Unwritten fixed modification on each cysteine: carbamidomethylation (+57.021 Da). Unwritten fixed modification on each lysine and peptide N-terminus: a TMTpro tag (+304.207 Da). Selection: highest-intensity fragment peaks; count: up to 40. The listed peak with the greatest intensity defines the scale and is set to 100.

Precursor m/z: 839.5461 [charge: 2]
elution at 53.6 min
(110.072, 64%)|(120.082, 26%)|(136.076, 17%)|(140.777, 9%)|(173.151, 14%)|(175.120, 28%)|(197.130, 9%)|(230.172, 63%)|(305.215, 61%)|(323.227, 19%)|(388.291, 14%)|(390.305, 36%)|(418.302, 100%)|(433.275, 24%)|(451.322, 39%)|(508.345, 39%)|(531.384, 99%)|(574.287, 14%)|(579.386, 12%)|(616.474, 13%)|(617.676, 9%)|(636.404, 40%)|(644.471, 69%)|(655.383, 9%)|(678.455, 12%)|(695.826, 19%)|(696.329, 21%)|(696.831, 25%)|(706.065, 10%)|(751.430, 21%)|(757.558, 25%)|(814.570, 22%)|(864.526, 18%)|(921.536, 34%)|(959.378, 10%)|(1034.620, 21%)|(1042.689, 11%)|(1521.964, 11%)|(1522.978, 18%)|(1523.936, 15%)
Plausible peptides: {"ILILGLDGAGK": "99%"}
Theoretical neutral mass: 1677.0686 Da
Precursor mass error: +5.4 ppm
Bonds covered: 10 of 10
Taxon: Mus musculus
Neutral mass: 1677.078 Da
Order taken from the database: none
Fragment ions:
451.322  y1
508.345  y2
579.386  y3
636.404  y4
751.430  y5
864.526  y6
921.536  y7
1034.620  y8
418.302  b1
531.384  b2
644.471  b3
757.558  b4
814.570  b5
1042.689  b7
390.305  a1
616.474  a3
305.215  whole tag

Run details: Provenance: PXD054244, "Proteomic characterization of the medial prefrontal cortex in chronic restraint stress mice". The biological material was derived from Mus musculus. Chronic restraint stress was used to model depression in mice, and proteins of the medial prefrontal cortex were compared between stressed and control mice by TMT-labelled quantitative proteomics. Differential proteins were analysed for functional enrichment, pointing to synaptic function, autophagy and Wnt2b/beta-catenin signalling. Conditions of this sample: material: medial prefrontal cortex. Digested with trypsin. MS instrument: Orbitrap Fusion Lumos.